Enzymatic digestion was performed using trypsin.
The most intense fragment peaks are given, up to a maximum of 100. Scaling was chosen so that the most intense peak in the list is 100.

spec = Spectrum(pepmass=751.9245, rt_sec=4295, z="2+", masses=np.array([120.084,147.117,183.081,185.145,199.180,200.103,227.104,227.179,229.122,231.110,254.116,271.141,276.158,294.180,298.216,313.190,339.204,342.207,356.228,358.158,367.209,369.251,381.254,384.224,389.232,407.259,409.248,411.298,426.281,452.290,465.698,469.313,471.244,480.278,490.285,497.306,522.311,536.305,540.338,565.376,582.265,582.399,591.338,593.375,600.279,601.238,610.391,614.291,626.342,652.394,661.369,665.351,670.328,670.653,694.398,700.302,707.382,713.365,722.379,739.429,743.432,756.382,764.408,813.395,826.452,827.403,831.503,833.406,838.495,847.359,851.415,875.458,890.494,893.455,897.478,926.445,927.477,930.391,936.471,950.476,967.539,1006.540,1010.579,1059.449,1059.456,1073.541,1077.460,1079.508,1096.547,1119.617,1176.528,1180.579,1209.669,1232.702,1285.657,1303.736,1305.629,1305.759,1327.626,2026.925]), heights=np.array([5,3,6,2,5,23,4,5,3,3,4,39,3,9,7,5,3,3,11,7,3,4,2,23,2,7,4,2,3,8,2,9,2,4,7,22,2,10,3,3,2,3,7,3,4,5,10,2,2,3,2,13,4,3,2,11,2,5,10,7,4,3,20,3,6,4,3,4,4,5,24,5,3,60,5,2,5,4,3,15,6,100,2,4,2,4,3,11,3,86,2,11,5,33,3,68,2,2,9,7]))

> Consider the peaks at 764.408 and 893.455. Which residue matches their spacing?
That is a gap of 129.047, so it matches glutamate (E) (residue mass 129.043).

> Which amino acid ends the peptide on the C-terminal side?
The residue is lysine (K).

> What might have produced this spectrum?
AQALLLEVEEIFK
Confidence in the match: 0.99

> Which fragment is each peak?
b2 = 200.103; b3-NH3 = 254.116; b3 = 271.141; y2 = 294.180; a4 = 356.228; internal EVE = 358.158; b4 = 384.224; y3 = 407.259; a5 = 469.313; internal LEVE = 471.244; b5-NH3 = 480.278; b5 = 497.306; y4 = 536.305; b6-NH3 = 593.375; b6 = 610.391; y5 = 665.351; b7 = 739.429; y6 = 764.408; b8 = 838.495; y7-H2O = 875.458; y7 = 893.455; b9 = 967.539; y8 = 1006.540; y9 = 1119.617; b11 = 1209.669; y10 = 1232.702; y11 = 1303.736
Probable co-eluting peptide: LIPEMDQVFTEVEMTTLEK (3+), giving y4 = 490.285; y7 = 851.415; y8 = 950.476; y17 = 2026.925